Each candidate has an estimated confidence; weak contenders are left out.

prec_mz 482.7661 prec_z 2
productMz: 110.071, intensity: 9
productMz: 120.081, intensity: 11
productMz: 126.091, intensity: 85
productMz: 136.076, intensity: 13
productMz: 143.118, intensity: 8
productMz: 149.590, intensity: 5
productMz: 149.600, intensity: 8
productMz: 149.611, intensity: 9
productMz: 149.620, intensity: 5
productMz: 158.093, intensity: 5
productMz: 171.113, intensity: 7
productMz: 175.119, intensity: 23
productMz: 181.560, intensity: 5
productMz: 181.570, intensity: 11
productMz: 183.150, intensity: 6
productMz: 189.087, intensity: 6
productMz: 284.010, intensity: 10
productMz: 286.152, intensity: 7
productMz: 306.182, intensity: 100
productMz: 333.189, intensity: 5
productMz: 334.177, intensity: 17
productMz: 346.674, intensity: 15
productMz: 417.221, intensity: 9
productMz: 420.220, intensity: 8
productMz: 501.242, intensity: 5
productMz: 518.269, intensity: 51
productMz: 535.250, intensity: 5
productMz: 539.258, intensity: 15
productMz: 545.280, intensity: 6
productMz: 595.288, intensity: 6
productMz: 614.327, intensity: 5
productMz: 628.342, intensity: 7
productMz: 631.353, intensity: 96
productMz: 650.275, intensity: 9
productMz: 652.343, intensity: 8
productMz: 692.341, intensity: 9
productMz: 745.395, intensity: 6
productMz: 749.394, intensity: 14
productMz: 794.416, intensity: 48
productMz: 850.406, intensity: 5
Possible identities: {"K(+42.01)YITNQR": "95%"}
Mods: acetylation on K1
Calculated mass: 963.5138 Da
Share of listed intensity explained: 69%
Backbone bonds with an ion: 5 of 6
Measured neutral mass: 963.518 Da
Fragment annotation:
  126.091 Imm-K(ac)-NH3
  136.076 Imm-Y
  143.118 a1
  158.093 y1-NH3
  175.119 y1
  286.152 y2-NH3
  306.182 a2
  334.177 b2
  417.221 y3
  501.242 y4-NH3
  518.269 y4
  614.327 y5-NH3
  631.353 y5
  794.416 y6

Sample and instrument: Biological source: Saccharomyces cerevisiae. Conditions of this sample: material: cells; medium: medium lacking leucine and uracil. Digested with trypsin. Peptides were fragmented with HCD and the spectra were recorded on Orbitrap Eclipse.